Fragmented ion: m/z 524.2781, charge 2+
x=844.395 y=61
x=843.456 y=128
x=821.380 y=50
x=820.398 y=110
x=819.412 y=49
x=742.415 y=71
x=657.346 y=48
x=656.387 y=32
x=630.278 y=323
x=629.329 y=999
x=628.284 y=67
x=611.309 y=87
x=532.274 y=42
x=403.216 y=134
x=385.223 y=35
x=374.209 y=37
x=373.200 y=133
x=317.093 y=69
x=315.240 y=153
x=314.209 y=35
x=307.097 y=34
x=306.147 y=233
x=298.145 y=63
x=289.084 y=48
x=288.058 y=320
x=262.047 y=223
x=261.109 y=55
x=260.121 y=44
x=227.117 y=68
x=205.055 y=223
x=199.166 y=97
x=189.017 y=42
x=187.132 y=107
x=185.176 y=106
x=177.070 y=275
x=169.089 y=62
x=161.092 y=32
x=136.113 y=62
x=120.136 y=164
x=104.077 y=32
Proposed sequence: GFTIPEAFR[Label:13C(6)15N(4)], almost certain
Modified residues: a heavy SILAC label on R9
Theoretical neutral mass: 1046.5424 Da
Precursor mass error: -0.8 ppm
Matched intensity: 33%
Bond coverage: 4 of 8
From protein: Chloride intracellular channel protein 1 (CLIC1, O00299)
Stretches of unproven order: G1-F2, E6-R9
Ions assigned: 532.274 [y4], 629.329 [y5], 742.415 [y6], 843.456 [y7], 306.147 [b3], 385.223 [y3-H2O], 611.309 [y5-H2O], 298.145 [int. PEA]

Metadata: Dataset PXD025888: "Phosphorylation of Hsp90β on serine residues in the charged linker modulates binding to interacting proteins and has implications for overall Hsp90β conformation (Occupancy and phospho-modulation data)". Sample source (organism): Homo sapiens. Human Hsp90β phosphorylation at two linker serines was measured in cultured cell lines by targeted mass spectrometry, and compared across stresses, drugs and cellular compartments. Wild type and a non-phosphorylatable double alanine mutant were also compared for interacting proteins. Recorded on Orbitrap Fusion.